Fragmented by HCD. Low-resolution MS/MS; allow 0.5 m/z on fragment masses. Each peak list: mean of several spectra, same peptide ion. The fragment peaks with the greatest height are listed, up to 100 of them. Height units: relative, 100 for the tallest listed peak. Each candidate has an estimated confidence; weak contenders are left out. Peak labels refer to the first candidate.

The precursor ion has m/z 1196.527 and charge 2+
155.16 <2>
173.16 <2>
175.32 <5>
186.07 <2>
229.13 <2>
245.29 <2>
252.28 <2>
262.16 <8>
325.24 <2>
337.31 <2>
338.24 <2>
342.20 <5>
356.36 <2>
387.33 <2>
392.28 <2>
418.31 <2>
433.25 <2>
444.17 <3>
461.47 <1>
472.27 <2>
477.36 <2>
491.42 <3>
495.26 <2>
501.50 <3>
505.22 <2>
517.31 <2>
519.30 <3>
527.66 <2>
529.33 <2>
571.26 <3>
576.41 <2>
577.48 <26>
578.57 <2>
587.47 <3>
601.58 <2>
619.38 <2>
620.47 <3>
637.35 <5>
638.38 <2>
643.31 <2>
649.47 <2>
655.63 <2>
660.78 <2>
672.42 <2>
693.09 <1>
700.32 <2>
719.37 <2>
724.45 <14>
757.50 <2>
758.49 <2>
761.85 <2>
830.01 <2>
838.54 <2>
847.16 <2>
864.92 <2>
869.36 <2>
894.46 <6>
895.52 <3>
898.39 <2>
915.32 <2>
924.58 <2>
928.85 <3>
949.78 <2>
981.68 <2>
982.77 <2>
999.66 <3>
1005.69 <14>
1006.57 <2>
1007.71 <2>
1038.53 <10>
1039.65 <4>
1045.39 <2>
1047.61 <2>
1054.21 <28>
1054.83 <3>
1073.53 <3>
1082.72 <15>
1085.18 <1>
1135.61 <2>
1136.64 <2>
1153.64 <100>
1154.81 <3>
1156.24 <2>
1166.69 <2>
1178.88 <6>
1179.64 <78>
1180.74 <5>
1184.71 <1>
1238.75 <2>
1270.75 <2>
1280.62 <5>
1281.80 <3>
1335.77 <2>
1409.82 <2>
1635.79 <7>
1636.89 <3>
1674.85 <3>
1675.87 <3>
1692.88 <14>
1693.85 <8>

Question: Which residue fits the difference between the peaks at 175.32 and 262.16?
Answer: For a gap of 86.84, the match is serine (S), with residue mass 87.03.

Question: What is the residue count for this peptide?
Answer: Peptide length = 23 residues.

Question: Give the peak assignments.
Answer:
ion	m/z
y1	175.32
y2-NH3	245.29
y2	262.16
y4	477.36
b6-H2O	519.30
y5	637.35
y5 M+1	638.38
b7	700.32
y6	724.45
y16^2+	847.16
y8	894.46
y8 M+1	895.52
y19^2+	1005.69
y10	1038.53
y10 M+1	1039.65
y20^2+	1054.21
y21^2+	1082.72
y11	1166.69
y12	1280.62
y12 M+1	1281.80
y13	1409.82
y15	1635.79
y15 M+1	1636.89
y16-H2O	1674.85
y16	1692.88
y16 M+1	1693.85

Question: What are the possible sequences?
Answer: EVGPPGYGPEENQGSGISC[Carbamidomethyl]NTSR (firm)